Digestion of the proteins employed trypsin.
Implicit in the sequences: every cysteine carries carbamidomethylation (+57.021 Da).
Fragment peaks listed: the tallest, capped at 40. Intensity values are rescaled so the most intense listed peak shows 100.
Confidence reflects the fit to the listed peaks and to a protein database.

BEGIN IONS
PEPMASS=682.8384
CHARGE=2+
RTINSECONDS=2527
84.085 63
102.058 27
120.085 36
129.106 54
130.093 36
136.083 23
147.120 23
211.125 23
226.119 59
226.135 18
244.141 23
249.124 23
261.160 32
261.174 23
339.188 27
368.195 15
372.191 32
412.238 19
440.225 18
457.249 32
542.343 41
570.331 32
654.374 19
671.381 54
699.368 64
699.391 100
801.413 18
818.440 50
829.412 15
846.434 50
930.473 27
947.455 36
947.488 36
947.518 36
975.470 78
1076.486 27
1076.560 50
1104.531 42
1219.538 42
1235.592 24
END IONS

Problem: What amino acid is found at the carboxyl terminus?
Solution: Lysine, K.

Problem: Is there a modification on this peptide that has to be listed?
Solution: Negative.

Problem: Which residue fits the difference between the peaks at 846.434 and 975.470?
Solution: Observed difference: 129.036. Matching residue: glutamate (E). Residue mass: 129.043.

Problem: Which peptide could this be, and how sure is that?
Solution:
- RAQTLEFEENK (firm, 99%)

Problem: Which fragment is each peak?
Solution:
261.160	y2
457.249	b4
570.331	b5
699.368	b6
846.434	b7
975.470	b8
1104.531	b9
372.191	y3-H2O
440.225	b4-NH3
829.412	b7-NH3
671.381	a6
818.440	a7
947.488	a8

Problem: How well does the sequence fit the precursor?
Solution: The m/z calculates to 682.8439, so the error is -8.0 ppm.